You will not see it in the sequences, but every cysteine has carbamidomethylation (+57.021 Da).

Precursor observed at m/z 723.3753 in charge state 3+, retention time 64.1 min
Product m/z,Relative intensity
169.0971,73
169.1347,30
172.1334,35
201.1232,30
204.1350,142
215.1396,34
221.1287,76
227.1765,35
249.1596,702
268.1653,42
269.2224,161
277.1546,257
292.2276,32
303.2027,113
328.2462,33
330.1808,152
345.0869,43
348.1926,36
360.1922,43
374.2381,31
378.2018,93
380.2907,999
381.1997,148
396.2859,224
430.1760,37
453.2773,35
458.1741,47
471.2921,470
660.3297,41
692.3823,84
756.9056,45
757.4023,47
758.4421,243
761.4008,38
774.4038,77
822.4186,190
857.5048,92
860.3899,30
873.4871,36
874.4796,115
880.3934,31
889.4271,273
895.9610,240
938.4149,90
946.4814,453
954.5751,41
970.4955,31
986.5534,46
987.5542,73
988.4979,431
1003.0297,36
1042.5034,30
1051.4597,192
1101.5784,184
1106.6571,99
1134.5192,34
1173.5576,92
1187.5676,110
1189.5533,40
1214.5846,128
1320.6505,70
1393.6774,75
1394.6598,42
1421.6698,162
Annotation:
169.0971: PA internal
201.1232: SL internal
204.1350: y2
215.1396: LT internal
249.1596: a2
268.1653: PAV internal
277.1546: b2
303.2027: y3
360.1922: b3-H2O
374.2381: y4
378.2018: b3
471.2921: y5
692.3823: y14(2+)
756.9056: y15(2+)
757.4023: y15(2+) 13C
758.4421: y8
822.4186: y16(2+)
857.5048: y9
889.4271: b16-NH3(2+)
895.9610: y17(2+)
946.4814: y18(2+)
1003.0297: y19(2+)
Sequence: YLTFMEERGSPVSSLPAVGK (confident, 99%)
Explained intensity: 46% | Bonds covered: 12 of 19 | Protein match: AT-rich interactive domain-containing protein 1B (ARID1B, Q8NFD5) | Location: 1146-1165

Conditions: Species sampled: Homo sapiens. Recorded for this sample: strain: U2OS; treatment: untreated; time: 0 h; extract: His10-SUMO-2 conjugate purification (denaturing). Proteins were cut into peptides with trypsin. Fragmentation technique: HCD.